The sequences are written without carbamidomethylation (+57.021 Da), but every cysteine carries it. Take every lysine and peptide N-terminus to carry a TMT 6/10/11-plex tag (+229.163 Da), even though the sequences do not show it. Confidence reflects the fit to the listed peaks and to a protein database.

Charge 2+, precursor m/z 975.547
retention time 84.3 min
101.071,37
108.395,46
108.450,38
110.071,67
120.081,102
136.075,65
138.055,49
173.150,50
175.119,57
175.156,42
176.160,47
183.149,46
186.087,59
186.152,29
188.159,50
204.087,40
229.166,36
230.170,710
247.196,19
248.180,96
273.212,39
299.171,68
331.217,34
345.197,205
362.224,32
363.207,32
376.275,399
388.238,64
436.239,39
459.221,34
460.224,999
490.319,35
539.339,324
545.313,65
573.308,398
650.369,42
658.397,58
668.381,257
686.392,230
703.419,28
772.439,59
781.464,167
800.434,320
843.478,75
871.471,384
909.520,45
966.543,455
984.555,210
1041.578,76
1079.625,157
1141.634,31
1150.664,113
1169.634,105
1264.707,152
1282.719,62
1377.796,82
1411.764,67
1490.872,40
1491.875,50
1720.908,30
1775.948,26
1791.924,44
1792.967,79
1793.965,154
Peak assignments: y1 = 376.275; y2 = 539.339; y3 = 668.381; y4 = 781.464; y5 = 909.520; y6 = 966.543; y7 = 1079.625; y8 = 1150.664; y9 = 1264.707; y10 = 1377.796; y11 = 1490.872; b1 = 345.197; b2 = 460.224; b3 = 573.308; b4 = 686.392; b5 = 800.434; b6 = 871.471; b7 = 984.555; b8 = 1041.578; b9 = 1169.634; b10 = 1282.719; b11 = 1411.764; y3-H2O = 650.369; a3 = 545.313; a4 = 658.397; a5 = 772.439; a6 = 843.478; a9 = 1141.634; internal-NA = 186.087; internal-LNA = 299.171; immonium Q = 101.071; immonium Y = 136.075; intact tag = 230.170; y11 isotope = 1491.875
Peptide: DDILNAIGQIEYK
Conf.: 0.99
Elemental formula: C82[13C]8H146N18[15N]2O27 | Matched intensity: 82% | Cleavages seen: 12 of 12 | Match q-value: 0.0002 | Protein: Collagen type VI alpha 3 chain (COL6A3, A0A669BIT2) | Order not shown by the fragments: none

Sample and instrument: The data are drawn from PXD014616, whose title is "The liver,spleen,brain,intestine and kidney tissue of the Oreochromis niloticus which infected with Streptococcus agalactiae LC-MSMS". The sample was prepared from Oreochromis niloticus niloticus. The sample: fraction: 10. Cleaved with trypsin. Note that the data were acquired on Q Exactive with HCD fragmentation.